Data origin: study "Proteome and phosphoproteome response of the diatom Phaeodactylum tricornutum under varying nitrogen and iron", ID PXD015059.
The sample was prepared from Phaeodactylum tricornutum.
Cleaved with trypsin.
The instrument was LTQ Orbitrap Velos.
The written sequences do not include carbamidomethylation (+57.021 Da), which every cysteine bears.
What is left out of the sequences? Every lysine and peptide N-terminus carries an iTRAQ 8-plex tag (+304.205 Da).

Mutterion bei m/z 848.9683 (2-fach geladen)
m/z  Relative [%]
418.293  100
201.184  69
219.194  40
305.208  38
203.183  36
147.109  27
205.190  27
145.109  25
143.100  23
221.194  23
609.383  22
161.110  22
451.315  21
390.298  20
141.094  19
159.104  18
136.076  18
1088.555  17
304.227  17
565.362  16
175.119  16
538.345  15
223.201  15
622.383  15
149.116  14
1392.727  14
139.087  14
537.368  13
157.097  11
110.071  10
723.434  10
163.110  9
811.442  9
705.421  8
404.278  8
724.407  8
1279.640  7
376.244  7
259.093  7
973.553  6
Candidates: {"LFGTYSDASK": "99%"}
Mods: only the fixed ones
Formula: C63[13C]14H121N17[15N]2O23
Share of listed intensity explained: 37%
Backbone bonds with an ion: 9 of 9
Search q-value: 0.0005
Neutral mass: 1695.922 Da
Order taken from the database: none
Assigned peaks: 136.076 [Imm-Y], 390.298 [a1], 418.293 [b1], 451.315 [y1], 537.368 [a2], 538.345 [y2], 565.362 [b2], 609.383 [y3], 622.383 [b3], 705.421 [b4-H2O], 723.434 [b4], 724.407 [y4], 811.442 [y5], 1088.555 [b7], 1279.640 [y9]